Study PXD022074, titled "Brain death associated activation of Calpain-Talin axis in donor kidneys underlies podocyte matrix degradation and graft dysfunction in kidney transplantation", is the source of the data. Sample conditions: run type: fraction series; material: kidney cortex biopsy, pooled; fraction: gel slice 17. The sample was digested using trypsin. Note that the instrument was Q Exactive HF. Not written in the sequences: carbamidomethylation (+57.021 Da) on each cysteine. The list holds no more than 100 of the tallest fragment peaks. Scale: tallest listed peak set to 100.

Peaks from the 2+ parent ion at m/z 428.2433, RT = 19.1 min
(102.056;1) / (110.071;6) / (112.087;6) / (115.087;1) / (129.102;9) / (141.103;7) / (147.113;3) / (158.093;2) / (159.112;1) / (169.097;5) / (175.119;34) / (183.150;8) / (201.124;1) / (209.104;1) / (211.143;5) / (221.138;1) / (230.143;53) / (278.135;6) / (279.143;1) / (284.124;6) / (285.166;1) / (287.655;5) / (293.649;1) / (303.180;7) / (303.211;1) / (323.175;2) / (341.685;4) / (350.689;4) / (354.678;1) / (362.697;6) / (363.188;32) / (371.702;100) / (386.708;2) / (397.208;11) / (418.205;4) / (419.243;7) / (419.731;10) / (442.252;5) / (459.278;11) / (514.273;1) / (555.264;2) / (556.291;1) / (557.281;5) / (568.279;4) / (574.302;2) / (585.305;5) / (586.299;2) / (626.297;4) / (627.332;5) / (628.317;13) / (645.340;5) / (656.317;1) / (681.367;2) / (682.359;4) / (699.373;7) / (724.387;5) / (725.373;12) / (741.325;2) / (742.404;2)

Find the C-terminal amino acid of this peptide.
It is arginine (R).

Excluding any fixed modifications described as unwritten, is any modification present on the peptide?
No modifications to list.

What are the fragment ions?
371.702 y6++ | 175.119 y1 | 363.188 y6-NH3++ | 628.317 y5-NH3 | 725.373 y6-NH3 | 459.278 y3 | 397.208 b4 | 419.731 parent-NH3++ | 183.150 a2 | 419.243 parent-H2O++ | 141.103 internal-PA-CO | 112.087 imm(R-NH3) | 362.697 y6-H2O++ | 284.124 internal-PAD | 169.097 internal-PA | 211.143 b2 | 287.655 y4++ | 627.332 y5-H2O | 442.252 y3-NH3 | 724.387 y6-H2O | 557.281 y4-NH3 | 645.340 y5 | 568.279 internal-PADQR | 681.367 b6 | 574.302 y4 | 158.093 y1-NH3 | 323.175 y5++ | 285.166 internal-QR | 556.291 y4-H2O | 279.143 y4-NH3++

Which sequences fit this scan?
LPADQRR
Match probability: 99%

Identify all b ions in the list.
b2, b4 and b6.

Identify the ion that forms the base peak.
You are looking at y6++ at m/z 371.702, which corresponds to the last 6 residues (PADQRR), charge 2+.

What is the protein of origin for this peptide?
Mitochondrial 2-oxoglutarate/malate carrier protein (SLC25A11, Q02978), residues 153 to 159.

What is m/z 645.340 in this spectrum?
m/z 645.340, ion y5, the last 5 residues (ADQRR), charge 1+.